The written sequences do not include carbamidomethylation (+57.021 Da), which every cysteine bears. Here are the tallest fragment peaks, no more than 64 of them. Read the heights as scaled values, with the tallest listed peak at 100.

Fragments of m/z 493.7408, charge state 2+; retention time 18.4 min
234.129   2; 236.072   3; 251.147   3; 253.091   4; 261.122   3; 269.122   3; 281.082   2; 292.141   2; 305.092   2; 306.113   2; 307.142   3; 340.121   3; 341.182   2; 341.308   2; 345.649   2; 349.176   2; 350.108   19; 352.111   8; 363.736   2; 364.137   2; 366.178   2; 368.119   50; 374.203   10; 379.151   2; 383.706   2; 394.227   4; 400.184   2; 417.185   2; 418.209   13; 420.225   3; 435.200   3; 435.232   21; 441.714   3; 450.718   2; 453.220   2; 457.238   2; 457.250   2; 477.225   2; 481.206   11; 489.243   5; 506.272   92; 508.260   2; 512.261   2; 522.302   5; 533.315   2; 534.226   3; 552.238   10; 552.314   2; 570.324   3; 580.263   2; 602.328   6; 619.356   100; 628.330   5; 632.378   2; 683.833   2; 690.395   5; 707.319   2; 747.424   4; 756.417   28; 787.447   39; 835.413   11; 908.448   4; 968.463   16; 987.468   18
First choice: DDHIAPYR
Confidence: 99%
Not ruled out: none close
Elemental formula: C43H63N13O14
Monoisotopic mass: 985.4617 Da
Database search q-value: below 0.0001
Protein's organism: Caulobacter vibrioides
Stretches of unproven order: P6-R8
Ions assigned: internal DH 253.09, internal PY 261.12, a3 340.12, b3-H2O 350.11, internal DHI 366.18, b3 368.12, y3-NH3 418.21, y3 435.23, b4 481.21, y4-NH3 489.24, y4 506.27, b5-H2O 534.23, b5 552.24, y5-NH3 602.33, y5 619.36, y6 756.42

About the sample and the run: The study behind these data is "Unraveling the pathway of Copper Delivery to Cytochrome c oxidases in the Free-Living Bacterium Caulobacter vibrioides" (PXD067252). Sample species: Caulobacter vibrioides NA1000. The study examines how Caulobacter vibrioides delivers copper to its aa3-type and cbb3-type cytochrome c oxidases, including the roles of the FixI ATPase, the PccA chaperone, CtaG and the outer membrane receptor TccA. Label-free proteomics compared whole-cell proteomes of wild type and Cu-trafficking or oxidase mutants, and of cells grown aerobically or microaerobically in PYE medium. Conditions of this sample: strain: NA1000; material: whole cells. Enzyme: trypsin. Measured on timsTOF Pro.